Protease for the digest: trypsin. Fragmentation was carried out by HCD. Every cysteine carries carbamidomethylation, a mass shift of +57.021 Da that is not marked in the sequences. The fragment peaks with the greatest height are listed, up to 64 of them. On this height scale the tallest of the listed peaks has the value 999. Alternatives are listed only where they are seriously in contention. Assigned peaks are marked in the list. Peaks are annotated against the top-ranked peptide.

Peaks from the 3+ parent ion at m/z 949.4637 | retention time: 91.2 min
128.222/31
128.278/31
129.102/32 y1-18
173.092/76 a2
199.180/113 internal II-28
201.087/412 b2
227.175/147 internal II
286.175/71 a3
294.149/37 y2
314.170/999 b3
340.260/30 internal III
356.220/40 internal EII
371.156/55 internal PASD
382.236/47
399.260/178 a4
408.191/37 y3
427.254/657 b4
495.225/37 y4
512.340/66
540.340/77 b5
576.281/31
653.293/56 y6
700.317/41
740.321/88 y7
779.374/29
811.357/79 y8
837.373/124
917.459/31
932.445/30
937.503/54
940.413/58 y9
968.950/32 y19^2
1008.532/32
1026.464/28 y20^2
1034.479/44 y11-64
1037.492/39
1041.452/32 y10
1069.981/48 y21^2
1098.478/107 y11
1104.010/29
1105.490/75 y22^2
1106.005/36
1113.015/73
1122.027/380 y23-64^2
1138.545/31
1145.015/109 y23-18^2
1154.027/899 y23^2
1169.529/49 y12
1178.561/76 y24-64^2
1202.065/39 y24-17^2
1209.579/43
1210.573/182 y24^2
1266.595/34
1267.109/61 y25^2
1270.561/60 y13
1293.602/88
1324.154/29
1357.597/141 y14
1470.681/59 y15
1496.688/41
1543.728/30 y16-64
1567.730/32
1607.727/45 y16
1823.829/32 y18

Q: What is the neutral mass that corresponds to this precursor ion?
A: 2845.369 Da, obtained as 3 × (m/z − 1.00728).

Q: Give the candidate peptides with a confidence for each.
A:
1) AEIIIPASDLSEHISTAGTEASGTSNM[Oxidation]K [very strong, 99%]

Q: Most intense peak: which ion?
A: The m/z 314.170 peak is b3, meaning the first 3 residues (AEI), charge 1+.

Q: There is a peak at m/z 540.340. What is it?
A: m/z 540.340: b5, the first 5 residues (AEIII), charge 1+.

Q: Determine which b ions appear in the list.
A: b2, b3, b4 and b5.